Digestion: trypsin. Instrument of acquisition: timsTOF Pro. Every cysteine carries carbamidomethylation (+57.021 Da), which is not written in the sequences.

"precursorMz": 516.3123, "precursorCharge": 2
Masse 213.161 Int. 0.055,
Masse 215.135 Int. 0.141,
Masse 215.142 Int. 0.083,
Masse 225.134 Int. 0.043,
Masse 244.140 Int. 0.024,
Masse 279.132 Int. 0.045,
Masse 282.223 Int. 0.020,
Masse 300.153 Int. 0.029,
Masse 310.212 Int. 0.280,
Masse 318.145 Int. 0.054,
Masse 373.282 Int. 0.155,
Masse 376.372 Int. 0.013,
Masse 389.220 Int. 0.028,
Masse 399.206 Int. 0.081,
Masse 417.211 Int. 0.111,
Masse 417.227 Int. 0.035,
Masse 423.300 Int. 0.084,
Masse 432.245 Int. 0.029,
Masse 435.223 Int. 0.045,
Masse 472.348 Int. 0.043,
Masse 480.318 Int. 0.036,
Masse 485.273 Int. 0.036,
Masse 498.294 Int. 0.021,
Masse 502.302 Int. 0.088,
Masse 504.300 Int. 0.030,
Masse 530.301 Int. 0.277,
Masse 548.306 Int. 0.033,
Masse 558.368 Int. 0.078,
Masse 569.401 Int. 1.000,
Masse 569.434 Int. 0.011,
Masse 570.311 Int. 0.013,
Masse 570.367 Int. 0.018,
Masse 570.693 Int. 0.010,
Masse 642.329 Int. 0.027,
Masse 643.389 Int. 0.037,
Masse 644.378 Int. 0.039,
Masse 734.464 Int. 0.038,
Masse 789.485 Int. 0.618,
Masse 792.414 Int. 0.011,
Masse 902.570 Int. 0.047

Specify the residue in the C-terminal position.
Lysine, i.e. K.

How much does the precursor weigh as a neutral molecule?
The calculation (m/z − 1.00728) × 2 returns 1030.610 Da.

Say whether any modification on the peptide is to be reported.
None.

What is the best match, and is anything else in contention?
EIGYPVIIK - 0.99

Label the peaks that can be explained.
| m/z | ion |
|---|---|
| 569.401 | y5+ |
| 789.485 | y7+ |
| 310.212 | int. PVI |
| 373.282 | y3+ |
| 417.211 | int. GYPV |
| 213.161 | int. VI |
| 318.145 | int. GYP |
| 902.570 | y8+ |
| 472.348 | y4+ |
| 300.153 | b3+ |

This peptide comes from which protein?
Biotin carboxylase (accC, Q57DK3), residues 150 to 158.

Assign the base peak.
m/z 569.401 corresponds to y5+, i.e. the last 5 residues (PVIIK), charge 1+.

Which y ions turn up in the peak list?
y3, y4, y5, y7 and y8.